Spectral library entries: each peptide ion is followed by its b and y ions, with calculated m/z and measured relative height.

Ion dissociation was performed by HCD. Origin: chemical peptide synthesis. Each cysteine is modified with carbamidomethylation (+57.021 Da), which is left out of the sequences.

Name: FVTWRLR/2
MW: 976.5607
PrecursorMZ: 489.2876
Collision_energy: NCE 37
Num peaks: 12
175.1190 100 y1
247.1441 58 b2
288.2030 27 y2
315.6954 15 y4(2+)
348.1918 12 b3
366.2192 31 y5(2+)
415.7534 38 y6(2+)
444.3041 4 y3
630.3834 13 y4
690.3722 40 b5
731.4311 63 y5
830.4995 13 y6

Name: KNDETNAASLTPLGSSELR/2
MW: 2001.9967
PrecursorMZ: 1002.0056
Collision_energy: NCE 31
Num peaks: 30
175.1190 15 y1
243.1452 4 b2
288.2030 15 y2
358.1721 11 b3
487.2147 7 b4
504.2776 6 y4
588.2624 7 b5
591.3097 4 y5
648.3311 14 y6
702.3053 6 b6
761.4152 5 y7
773.3424 9 b7
844.3795 15 b8
858.4680 100 y8
931.4116 7 b9
937.9581 2 y18(2+)
959.5156 50 y9
1044.4956 10 b10
1072.5997 23 y10
1145.5433 17 b11
1159.6317 65 y11
1230.6688 57 y12
1301.7059 30 y13
1355.6802 2 b13
1415.7489 26 y14
1516.7965 22 y15
1645.8391 11 y16
1760.8661 10 y17
1828.8923 3 b18
1874.9091 8 y18

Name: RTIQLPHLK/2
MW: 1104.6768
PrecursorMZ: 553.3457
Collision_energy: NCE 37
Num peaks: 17
147.1128 15 y1
250.1530 11 b4(2+)
258.1561 1 b2
260.1969 19 y2
306.6950 14 b5(2+)
355.2214 7 b6(2+)
371.2401 3 b3
397.2558 7 y3
423.7509 52 b7(2+)
480.2929 4 b8(2+)
494.3085 11 y4
499.2987 33 b4
607.3926 1 y5
612.3828 100 b5
709.4355 9 b6
846.4944 26 b7
959.5785 2 b8

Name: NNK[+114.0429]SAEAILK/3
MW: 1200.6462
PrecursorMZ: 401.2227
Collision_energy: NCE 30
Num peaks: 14
147.1128 88 y1
187.1441 5 y3(2+)
222.6627 4 y4(2+)
229.0931 24 b2
236.1192 5 b3(2+)
260.1969 100 y2
373.2809 36 y3
444.3181 76 y4
471.2310 10 b3
487.2875 6 y8(2+)
544.3090 5 y9(2+)
573.3607 62 y5
644.3978 46 y6
731.4298 54 y7

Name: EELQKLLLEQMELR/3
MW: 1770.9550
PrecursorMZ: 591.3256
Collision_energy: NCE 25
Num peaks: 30
175.1190 13 y1
259.0925 26 b2
274.6467 6 y4(2+)
288.2030 28 y2
338.6760 13 y5(2+)
372.1765 3 b3
403.1973 11 y6(2+)
417.2456 45 y3
427.7527 4 b7(2+)
459.7393 19 y7(2+)
484.2948 2 b8(2+)
500.2351 3 b4
516.2813 4 y8(2+)
548.2861 86 y4
548.8160 3 b9(2+)
572.8234 2 y9(2+)
612.8453 3 b10(2+)
636.8708 39 y10(2+)
676.3447 100 y5
700.9001 27 y11(2+)
741.4141 11 b6
757.4421 57 y12(2+)
805.3873 79 y6
821.9634 6 y13(2+)
854.4982 16 b7
918.4713 33 y7
967.5823 6 b8
1031.5554 7 y8
1096.6249 3 b9
1144.6394 3 y9

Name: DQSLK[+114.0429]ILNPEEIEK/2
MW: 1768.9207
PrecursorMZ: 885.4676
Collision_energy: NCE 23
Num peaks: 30
147.1128 11 y1
244.0928 23 b2
276.1554 17 y2
331.1248 21 b3
389.2395 14 y3
444.2089 12 b4
518.2820 10 y4
647.3246 3 y5
663.8668 19 y10(2+)
686.3468 46 b5
691.3515 4 b11(2+)
720.4089 24 y11(2+)
744.3774 100 y6
747.8936 2 b12(2+)
763.9249 48 y12(2+)
799.4308 43 b6
812.4149 2 b13(2+)
827.9542 15 y13(2+)
858.4203 92 y7
912.5149 49 b7
971.5044 78 y8
1026.5579 39 b8
1084.5885 72 y9
1252.6532 4 b10
1326.7263 41 y10
1381.6958 5 b11
1439.8104 5 y11
1494.7799 6 b12
1526.8424 7 y12
1623.8224 4 b13

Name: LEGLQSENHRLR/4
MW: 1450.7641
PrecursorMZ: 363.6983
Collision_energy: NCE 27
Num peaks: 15
175.1190 9 y1
222.6557 1 y3(2+)
243.1339 18 b2
288.2030 3 y2
291.1852 5 y4(2+)
300.1554 21 b3
304.4984 2 y7(3+)
347.1846 2 y8(3+)
348.2066 18 y5(2+)
412.7279 16 y6(2+)
413.2395 12 b4
456.2439 100 y7(2+)
520.2732 42 y8(2+)
576.8152 3 y9(2+)
605.3260 5 y10(2+)

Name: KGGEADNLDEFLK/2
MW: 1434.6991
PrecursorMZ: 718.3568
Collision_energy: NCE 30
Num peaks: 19
147.1128 64 y1
186.1237 3 b2
243.1452 6 b3
260.1969 48 y2
372.1878 5 b4
407.2653 42 y3
450.7065 7 b9(2+)
515.2278 10 b10(2+)
536.3079 46 y4
558.2518 6 b6
651.3348 31 y5
672.2947 22 b7
764.4189 46 y6
785.3788 14 b8
900.4058 21 b9
1029.4484 38 b10
1176.5167 27 b11
1193.5685 100 y10
1289.6008 13 b12

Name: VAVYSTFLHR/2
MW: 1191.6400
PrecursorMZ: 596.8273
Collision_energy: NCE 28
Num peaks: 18
171.1128 82 b2
175.1190 15 y1
270.1812 51 b3
312.1779 15 y2
337.1927 2 y5(2+)
380.7086 7 y6(2+)
425.2619 12 y3
433.2445 4 b4
462.2403 36 y7(2+)
511.7745 65 y8(2+)
547.2931 36 y9(2+)
572.3303 18 y4
673.3780 28 y5
760.4100 82 y6
923.4734 100 y7
1018.5356 2 b9
1022.5418 34 y8
1093.5789 8 y9

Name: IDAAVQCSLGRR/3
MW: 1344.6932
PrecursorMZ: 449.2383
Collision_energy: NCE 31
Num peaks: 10
175.1190 15 y1
229.1183 13 b2
300.1554 3 b3
374.6978 2 y6(2+)
438.7271 7 y7(2+)
488.2613 17 y8(2+)
523.7798 20 y9(2+)
559.2984 92 y10(2+)
616.8118 100 y11(2+)
748.3882 3 y6

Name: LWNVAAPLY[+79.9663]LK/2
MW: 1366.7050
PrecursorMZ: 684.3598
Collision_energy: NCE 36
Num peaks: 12
147.1128 15 y1
260.1969 3 y2
300.1707 43 b2
414.2136 26 b3
503.2265 33 y3
513.2820 2 b4
616.3106 7 y4
713.3633 100 y5
784.4005 36 y6
855.4376 41 y7
954.5060 10 y8
1068.5490 17 y9

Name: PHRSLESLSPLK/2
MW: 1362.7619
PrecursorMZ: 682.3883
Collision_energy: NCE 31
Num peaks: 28
147.1128 42 y1
235.1190 9 b2
260.1969 16 y2
357.2496 100 y3
360.6930 2 b6(2+)
391.2201 7 b3
404.2090 7 b7(2+)
444.2816 27 y4
460.7511 9 b8(2+)
478.2521 3 b4
504.2671 38 b9(2+)
552.7935 37 b10(2+)
557.3657 2 y5
565.3324 4 y10(2+)
591.3362 5 b5
609.3355 20 b11(2+)
633.8619 12 y11(2+)
644.3978 11 y6
720.3787 21 b6
773.4404 3 y7
807.4108 7 b7
886.5244 1 y8
920.4948 28 b8
973.5565 8 y9
1007.5269 73 b9
1129.6576 6 y10
1217.6637 23 b11
1266.7164 1 y11

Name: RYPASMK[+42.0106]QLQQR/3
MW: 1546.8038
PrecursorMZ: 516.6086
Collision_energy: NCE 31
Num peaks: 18
175.1190 23 y1
272.6637 2 y4(2+)
303.1775 20 y2
320.1717 12 b2
421.7458 11 y6(2+)
431.2361 49 y3
438.7234 11 b7(2+)
488.2616 16 b4
544.3202 70 y4
575.2936 44 b5
672.3787 100 y5
706.3341 39 b6
842.4843 38 y6
876.4396 19 b7
973.5248 5 y7
1004.4982 18 b8
1060.5568 2 y8
1117.5823 2 b9

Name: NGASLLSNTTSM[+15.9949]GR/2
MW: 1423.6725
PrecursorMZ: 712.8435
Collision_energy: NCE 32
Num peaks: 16
172.0717 31 b2
175.1190 5 y1
232.1404 6 y2
243.1088 38 b3
330.1408 20 b4
379.1758 3 y3
443.2249 6 b5
466.2079 9 y4
556.3090 4 b6
567.2555 14 y5
668.3032 15 y6
782.3461 25 y7
869.3782 100 y8
982.4622 64 y9
1095.5463 18 y10
1182.5784 34 y11